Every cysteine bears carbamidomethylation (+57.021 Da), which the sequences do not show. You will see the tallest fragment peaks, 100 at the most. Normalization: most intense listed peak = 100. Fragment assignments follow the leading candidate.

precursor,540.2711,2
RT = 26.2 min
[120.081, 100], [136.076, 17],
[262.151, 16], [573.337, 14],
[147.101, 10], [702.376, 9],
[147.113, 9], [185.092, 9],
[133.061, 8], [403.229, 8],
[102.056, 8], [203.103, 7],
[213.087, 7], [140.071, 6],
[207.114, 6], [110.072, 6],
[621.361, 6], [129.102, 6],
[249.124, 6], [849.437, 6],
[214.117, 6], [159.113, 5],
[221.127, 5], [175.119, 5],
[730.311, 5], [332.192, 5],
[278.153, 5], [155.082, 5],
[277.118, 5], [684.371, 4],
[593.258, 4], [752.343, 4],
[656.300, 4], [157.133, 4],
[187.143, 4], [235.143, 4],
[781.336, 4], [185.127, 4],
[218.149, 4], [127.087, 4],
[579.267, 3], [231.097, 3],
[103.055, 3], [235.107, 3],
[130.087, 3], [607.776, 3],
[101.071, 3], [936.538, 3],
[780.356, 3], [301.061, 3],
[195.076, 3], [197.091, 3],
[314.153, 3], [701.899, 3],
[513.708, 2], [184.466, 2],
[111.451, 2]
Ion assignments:
m/z 102.056: a1
m/z 120.081: Imm-F
m/z 129.102: y1-H2O
m/z 130.087: y1-NH3
m/z 147.113: y1
m/z 157.133: int IA-CO
m/z 185.127: int IA
m/z 203.103: a2
m/z 213.087: b2-H2O
m/z 218.149: y2
m/z 221.127: int TF-CO
m/z 231.097: b2
m/z 249.124: int TF
m/z 277.118: int FE
m/z 332.192: y3
m/z 403.229: y4
m/z 573.337: y6
m/z 684.371: y7-H2O
m/z 702.376: y7
m/z 849.437: y8
Peptide call: ETFEGIANAK
How sure: very strong
PTMs: none | Molecular formula: C47H74N12O17 | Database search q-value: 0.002 | Measured neutral mass: 1078.528 Da | Order taken from the database: E1-T2, G5-I6

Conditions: Cleavage enzyme: trypsin. For these measurements the instrument was Q Exactive HF and fragmentation was done by HCD.